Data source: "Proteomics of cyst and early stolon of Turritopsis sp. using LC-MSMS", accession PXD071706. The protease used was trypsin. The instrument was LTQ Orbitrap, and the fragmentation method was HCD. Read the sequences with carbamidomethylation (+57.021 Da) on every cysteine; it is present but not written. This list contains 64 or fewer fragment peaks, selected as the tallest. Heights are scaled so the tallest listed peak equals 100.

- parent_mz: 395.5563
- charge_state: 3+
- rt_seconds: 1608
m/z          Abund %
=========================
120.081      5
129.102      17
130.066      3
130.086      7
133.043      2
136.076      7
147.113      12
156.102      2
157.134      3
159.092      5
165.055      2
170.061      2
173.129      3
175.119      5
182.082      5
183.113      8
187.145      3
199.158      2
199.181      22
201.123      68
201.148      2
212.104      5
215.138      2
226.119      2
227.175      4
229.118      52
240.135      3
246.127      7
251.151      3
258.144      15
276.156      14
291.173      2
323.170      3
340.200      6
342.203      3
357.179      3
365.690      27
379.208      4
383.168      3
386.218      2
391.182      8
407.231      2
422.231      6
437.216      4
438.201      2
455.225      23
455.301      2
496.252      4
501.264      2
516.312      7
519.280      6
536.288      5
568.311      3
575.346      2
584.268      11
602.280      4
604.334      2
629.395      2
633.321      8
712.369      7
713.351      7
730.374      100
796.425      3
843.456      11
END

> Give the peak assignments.
ion	m/z
y1	147.113
y2	276.156
y3	391.182
y4	519.280
y5	633.321
y6	730.374
y6(2+)	365.690
y7	843.456
y7(2+)	422.231
y9(2+)	536.288
b2	229.118
b3	342.203
y1-H2O	129.102
y1-NH3	130.086
y2-H2O	258.144
y2-NH3(2+)	130.066
y4-H2O	501.264
y6-H2O	712.369
y6-NH3	713.351
y6-NH3(2+)	357.179
a2	201.123
int. II-CO	199.181
int. PN	212.104
int. II	227.175
int. PNK	340.200
int. PNKD	455.225
int. PNKDE	584.268

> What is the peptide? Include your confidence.
IDIIPNKDEK
P(correct): 99%

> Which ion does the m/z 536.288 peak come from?
The peak at m/z 536.288 belongs to y9(2+), i.e. the last 9 residues (DIIPNKDEK), charge 2+.

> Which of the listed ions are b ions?
b2 and b3.

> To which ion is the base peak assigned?
mz=730.374; ion=y6; description=the last 6 residues (PNKDEK), charge 1+

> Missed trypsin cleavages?
1, located after K7.